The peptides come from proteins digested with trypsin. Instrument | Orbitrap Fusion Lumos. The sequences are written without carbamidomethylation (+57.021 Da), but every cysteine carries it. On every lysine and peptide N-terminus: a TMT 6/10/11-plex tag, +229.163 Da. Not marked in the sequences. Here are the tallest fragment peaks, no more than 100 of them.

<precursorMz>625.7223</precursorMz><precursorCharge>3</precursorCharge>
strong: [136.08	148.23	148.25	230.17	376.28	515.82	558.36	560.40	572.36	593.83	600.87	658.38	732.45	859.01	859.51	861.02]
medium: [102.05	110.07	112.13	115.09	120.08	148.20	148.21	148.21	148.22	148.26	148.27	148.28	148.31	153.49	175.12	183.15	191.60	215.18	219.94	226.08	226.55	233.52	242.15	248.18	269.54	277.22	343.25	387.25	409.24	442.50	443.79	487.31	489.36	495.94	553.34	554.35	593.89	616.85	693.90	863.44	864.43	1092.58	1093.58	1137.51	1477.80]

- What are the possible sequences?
  GKELSGLGN[Deamidated]ALK (0.99)

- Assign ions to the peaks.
  b9++ = 658.38 | cleaved tag = 230.17 | y1 = 376.28 | y3 = 560.40 | b7++ = 572.36 | b8++ = 600.87 | b6++ = 515.82 | y5 = 732.45 | b3++ = 387.25 | y2 = 489.36 | b10++ = 693.90 | Imm-E = 102.05 | b4++ = 443.79 | b5++ = 487.31

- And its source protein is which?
  Very long-chain specific acyl-CoA dehydrogenase, mitochondrial (ACADVL, A0ABI7XNW4), residues 509 to 520.